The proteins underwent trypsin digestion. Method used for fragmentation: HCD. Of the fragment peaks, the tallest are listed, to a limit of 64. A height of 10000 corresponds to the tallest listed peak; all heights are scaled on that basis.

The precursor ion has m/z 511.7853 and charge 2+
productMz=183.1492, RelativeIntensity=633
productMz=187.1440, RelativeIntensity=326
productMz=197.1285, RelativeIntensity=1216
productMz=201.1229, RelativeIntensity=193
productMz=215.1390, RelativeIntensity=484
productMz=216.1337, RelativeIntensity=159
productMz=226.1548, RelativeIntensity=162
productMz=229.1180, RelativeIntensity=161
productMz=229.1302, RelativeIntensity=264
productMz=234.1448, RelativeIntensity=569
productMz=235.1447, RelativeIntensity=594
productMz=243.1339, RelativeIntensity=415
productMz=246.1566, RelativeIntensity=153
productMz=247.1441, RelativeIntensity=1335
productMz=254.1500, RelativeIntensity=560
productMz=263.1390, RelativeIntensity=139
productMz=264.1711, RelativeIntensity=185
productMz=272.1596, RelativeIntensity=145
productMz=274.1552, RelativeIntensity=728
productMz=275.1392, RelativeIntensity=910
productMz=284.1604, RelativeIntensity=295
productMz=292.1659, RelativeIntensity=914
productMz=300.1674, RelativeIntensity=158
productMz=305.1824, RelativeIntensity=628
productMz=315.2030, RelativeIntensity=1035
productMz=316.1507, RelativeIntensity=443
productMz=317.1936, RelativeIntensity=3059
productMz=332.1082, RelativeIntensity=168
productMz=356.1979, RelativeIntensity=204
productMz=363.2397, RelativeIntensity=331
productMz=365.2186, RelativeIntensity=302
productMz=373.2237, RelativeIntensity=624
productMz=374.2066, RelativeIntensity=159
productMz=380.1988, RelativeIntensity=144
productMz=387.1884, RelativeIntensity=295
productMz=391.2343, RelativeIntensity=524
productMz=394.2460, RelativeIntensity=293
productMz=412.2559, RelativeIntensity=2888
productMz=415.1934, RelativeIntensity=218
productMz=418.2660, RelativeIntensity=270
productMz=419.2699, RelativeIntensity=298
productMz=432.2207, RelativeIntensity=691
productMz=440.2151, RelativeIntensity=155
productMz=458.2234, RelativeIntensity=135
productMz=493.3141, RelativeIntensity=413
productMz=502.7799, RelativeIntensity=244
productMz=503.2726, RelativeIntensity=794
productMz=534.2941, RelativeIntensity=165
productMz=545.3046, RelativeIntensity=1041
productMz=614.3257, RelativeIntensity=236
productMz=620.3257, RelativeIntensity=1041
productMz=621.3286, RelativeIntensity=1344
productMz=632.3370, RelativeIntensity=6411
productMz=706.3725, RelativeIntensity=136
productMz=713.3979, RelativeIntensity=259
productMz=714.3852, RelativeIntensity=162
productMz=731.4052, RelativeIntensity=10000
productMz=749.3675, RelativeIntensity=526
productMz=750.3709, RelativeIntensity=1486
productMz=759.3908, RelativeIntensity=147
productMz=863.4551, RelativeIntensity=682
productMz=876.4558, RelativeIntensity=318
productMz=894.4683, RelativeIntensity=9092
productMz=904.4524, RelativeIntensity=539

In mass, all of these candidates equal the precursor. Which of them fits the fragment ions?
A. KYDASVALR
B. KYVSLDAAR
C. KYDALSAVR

B, i.e. KYVSLDAAR.

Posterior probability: 0.99
Matched peaks:
201.1229 → int SL
229.1180 → int LD
229.1302 → y2-NH3
235.1447 → int YV-CO
246.1566 → y2
263.1390 → int YV
264.1711 → a2
274.1552 → b2-H2O
275.1392 → b2-NH3
292.1659 → b2
300.1674 → y3-NH3
316.1507 → int SLD
317.1936 → y3
363.2397 → a3
373.2237 → b3-H2O
374.2066 → b3-NH3
387.1884 → int SLDA
391.2343 → b3
415.1934 → y4-NH3
432.2207 → y4
502.7799 → prec-H2O^2
503.2726 → prec-NH3^2
545.3046 → y5
614.3257 → y6-H2O
632.3370 → y6
706.3725 → b6
713.3979 → y7-H2O
714.3852 → y7-NH3
731.4052 → y7
876.4558 → y8-H2O
894.4683 → y8
Likely co-fragmented peptide: GTLESDIASK, charge 2, m/z 510.76; its peaks: y2 234.1448, b3 272.1596, y3 305.1824, y4 418.2660, y6 620.3257, y7 749.3675